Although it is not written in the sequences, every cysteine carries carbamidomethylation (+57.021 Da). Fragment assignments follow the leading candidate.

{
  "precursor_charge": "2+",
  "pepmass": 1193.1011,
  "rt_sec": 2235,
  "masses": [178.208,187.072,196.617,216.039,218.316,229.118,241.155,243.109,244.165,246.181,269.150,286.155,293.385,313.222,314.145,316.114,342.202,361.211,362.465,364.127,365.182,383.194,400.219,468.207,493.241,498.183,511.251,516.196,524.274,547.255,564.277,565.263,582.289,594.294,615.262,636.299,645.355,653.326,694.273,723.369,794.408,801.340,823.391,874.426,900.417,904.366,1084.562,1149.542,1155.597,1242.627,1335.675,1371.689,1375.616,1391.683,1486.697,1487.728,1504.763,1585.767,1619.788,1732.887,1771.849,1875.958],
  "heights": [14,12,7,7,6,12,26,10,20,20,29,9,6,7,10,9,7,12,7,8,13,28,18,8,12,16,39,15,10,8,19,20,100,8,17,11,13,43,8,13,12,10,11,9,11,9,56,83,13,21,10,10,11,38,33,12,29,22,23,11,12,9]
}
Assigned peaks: y2 (246.18) | y3 (361.21) | y4 (524.27) | y6 (723.37) | y7 (794.41) | y10 (1149.54) | y13 (1391.68) | y14 (1504.76) | y15 (1619.79) | y16 (1732.89) | b2 (269.15) | b3 (383.19) | b4 (511.25) | b5 (582.29) | b6 (653.33) | y14-NH3 (1487.73) | b3-H2O (365.18) | b4-H2O (493.24) | b5-H2O (564.28) | b5-NH3 (565.26) | b6-NH3 (636.30) | a2 (241.16) | ID internal (229.12) | NQ internal (243.11) | NQA internal (314.15) | IDL internal (342.20)
Candidate peptides:
1. (+26)-ELNQAAIDLGGKPEEAAQYDVK (90%)
Mods: an acetaldehyde adduct on the N-terminus; Calculated mass: 2384.1860 Da; Mass error: +0.7 ppm; Explained intensity: 58%; Backbone bonds with an ion: 14 of 21; Organism: Flavobacterium johnsoniae

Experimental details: Species: Flavobacterium johnsoniae UW101. Conditions of this sample: strain: UW101; extract: SDS-PAGE gel bands, trypsin digest. The protease used was trypsin. The mass spectrometer used for acquisition was Orbitrap Fusion Lumos.